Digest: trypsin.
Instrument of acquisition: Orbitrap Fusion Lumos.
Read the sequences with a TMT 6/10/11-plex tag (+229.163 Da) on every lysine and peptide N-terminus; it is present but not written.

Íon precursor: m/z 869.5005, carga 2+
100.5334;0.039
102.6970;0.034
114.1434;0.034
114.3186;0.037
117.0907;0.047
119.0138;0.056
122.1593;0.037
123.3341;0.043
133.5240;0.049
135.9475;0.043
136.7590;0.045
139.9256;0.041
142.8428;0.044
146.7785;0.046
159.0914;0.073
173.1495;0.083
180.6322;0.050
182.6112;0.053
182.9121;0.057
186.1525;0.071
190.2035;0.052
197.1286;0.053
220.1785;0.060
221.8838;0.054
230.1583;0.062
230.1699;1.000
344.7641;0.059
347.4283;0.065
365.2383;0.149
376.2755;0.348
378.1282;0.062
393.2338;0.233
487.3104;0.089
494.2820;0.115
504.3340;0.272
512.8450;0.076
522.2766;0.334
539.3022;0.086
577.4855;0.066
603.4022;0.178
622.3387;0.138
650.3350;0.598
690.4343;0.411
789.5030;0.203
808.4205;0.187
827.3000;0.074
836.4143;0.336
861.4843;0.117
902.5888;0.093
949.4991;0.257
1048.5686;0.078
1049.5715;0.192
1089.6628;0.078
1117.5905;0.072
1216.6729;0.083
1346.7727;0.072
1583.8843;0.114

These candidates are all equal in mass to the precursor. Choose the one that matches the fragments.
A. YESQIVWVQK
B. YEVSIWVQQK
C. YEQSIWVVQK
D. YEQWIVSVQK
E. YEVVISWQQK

Option: D; peptide: YEQWIVSVQK. For the b and y ions, the match counts are 5 for A, 4 for B, 6 for C, 12 for D and 4 for E.

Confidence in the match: 99%
Marked peaks:
whole tag 230.1699
b3 650.3350
y4 690.4343
y1 376.2755
b4 836.4143
b2 522.2766
y2 504.3340
b5 949.4991
b1 393.2338
y5 789.5030
a4 808.4205
y3 603.4022
a1 365.2383
a3 622.3387
a2 494.2820
y6 902.5888
y2-17 487.3104
b6 1048.5686
immonium W 159.0914
b7-18 1117.5905